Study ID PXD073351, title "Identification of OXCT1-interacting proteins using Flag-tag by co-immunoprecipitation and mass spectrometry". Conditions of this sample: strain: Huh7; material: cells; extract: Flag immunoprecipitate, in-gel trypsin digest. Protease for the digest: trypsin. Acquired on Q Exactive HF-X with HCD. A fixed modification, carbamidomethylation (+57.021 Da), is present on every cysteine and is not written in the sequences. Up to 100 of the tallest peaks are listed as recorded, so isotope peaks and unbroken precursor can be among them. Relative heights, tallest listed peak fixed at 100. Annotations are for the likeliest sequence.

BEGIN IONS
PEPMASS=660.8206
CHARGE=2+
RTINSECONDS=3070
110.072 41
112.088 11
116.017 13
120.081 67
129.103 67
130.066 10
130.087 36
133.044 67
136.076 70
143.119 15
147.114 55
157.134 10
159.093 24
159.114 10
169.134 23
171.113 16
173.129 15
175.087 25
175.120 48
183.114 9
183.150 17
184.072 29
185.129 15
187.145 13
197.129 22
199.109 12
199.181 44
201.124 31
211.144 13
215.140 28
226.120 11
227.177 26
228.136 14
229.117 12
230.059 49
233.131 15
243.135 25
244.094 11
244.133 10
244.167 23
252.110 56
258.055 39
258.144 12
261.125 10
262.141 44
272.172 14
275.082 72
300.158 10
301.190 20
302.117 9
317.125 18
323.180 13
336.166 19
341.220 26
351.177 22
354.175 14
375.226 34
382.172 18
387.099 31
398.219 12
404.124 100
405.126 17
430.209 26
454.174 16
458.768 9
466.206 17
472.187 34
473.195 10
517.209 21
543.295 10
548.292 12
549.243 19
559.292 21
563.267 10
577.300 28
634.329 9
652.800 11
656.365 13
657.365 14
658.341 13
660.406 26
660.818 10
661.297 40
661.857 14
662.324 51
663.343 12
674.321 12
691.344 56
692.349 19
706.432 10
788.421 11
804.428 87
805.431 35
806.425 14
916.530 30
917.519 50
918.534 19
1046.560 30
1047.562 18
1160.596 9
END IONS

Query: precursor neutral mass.
1319.627 Da; that is (m/z − 1.00728) times 2.

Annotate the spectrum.
| m/z | ion |
|---|---|
| 147.114 | y1 +K |
| 262.141 | y2 +D |
| 375.226 | y3 +L |
| 577.300 | y4 +W(+15.99) |
| 691.344 | y5 +N |
| 804.428 | y6 +I |
| 917.519 | y7 +I |
| 1046.560 | y8 +E |
| 1160.596 | y9 +N |
| 275.082 | b2 +CN |
| 404.124 | b3 +E |
| 517.209 | b4 +I |
| 129.103 | y1-18 |
| 130.087 | y1-17 |
| 244.133 | y2-18 |
| 559.292 | y4-18 |
| 674.321 | y5-17 |
| 258.055 | b2-17 |
| 387.099 | b3-17 |
| 133.044 | a1 |
| 660.818 | parent(2+) |
| 341.220 | internal-IIN |
| 430.209 | internal-INW(+15.99) |
| 543.295 | internal-IINW(+15.99) |
| 159.093 | imm. W |
| 405.126 | b3 iso1 |
| 692.349 | y5 iso1 |
| 805.431 | y6 iso1 |
| 1047.562 | y8 iso1 |

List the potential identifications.
1. CNEIINW(+15.99)LDK (90%)

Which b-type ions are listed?
b2, b3 and b4.

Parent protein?
Heat shock cognate 71 kDa protein (HSPA8, P11142), residues 574 to 583.

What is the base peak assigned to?
The peak at m/z 404.124 is assigned to b3, which represents the first 3 residues (CNE), charge 1+.